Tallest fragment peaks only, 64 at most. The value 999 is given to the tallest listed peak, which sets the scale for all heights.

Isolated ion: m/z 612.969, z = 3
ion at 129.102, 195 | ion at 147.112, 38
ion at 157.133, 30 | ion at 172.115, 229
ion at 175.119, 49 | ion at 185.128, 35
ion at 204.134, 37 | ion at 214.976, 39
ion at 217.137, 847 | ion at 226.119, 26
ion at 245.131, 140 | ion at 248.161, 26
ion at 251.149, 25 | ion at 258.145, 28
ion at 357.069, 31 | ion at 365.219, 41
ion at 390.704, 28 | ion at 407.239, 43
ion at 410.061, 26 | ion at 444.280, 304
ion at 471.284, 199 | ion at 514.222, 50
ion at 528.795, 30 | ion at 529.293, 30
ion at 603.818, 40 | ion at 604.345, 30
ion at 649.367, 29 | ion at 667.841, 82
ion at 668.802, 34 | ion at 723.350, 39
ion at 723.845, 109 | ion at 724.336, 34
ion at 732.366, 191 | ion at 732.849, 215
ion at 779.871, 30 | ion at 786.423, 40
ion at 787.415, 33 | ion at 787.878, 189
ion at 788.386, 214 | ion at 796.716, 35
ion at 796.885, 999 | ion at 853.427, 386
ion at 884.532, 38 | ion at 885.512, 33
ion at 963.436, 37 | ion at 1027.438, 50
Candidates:
1. MIEEYDDKRRPQEK | 99%
Chemical formula: C77H125N23O27S
Explained intensity: 70%
From protein: Plastin-2 (A0A7M7H9A6)
Location: 50-63
Precursor neutral mass: 1835.885 Da
Ions assigned: [(147.112, "y(1)"), (407.239, "y(6)++"), (471.284, "y(7)++"), (528.795, "y(8)++"), (667.841, "y(10)++"), (732.366, "y(11)++"), (796.885, "y(12)++"), (853.427, "y(13)++"), (245.131, "b(2)"), (129.102, "y(1)-H2O"), (258.145, "y(2)-H2O"), (723.350, "y(11)-H2O++"), (723.845, "y(11)-NH3++"), (787.878, "y(12)-H2O++"), (217.137, "a(2)"), (226.119, "int PQ"), (529.293, "y(8)++ M+1"), (788.386, "y(12)-H2O++ M+1")]

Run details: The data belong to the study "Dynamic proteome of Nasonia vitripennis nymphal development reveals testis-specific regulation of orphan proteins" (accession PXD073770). The biological source of the sample is Nasonia vitripennis. Proteins were subjected to digestion with trypsin. The data come from Q Exactive HF.